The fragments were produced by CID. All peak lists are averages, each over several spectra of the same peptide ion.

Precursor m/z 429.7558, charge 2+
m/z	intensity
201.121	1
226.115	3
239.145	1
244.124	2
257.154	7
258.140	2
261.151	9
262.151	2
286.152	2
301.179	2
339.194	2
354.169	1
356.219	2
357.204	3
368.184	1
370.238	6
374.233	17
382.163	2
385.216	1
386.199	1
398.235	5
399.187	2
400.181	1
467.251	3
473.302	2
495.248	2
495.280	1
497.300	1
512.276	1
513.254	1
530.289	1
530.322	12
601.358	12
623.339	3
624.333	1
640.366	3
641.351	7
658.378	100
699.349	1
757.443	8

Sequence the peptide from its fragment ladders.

For precursor m/z 429.7558 and charge 2+: neutral mass 857.497 Da.

y series from the C-terminal end, starting value H2O + H+ (19.018):
y2 261.151: +242.133 = a gap consistent with E + L/I, or K + N
y3 374.233: +113.082 = L/I
y4 473.302: +99.069 = V
y5 530.322: +57.020 = G
y6 601.358: +71.036 = A
y7 658.378: +57.020 = G
y8 757.443: +99.065 = V
Mass difference, last y ion to MH+: 101.06 = T

Start at 1.007 (a proton) and follow the b series from the N-terminus:
b2 201.121: +200.114 = a gap consistent with L/I + S, or T + V
b3 258.140: +57.019 = G
b ion 386.199: +128.059 = a gap consistent with Q, or A + G

Sequence with mass gaps: TVGAGVL(242.133 Da). Any L could be I.

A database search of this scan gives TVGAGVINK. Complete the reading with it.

242.133: NK, 242.138 by calculation
The peptide's calculated mass is 857.497 Da.

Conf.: very high
Fragment annotation:
- 201.121: b_2
- 244.124: y_2-NH3
- 257.154: y_5-NH3++
- 258.140: b_3
- 261.151: y_2
- 262.151: y_2 iso1
- 301.179: y_6++
- 356.219: y_3-H2O
- 357.204: y_3-NH3
- 368.184: b_5-H2O
- 374.233: y_3
- 386.199: b_5
- 467.251: b_6-H2O
- 473.302: y_4
- 530.322: y_5
- 601.358: y_6
- 641.351: y_7-NH3
- 658.378: y_7
- 757.443: y_8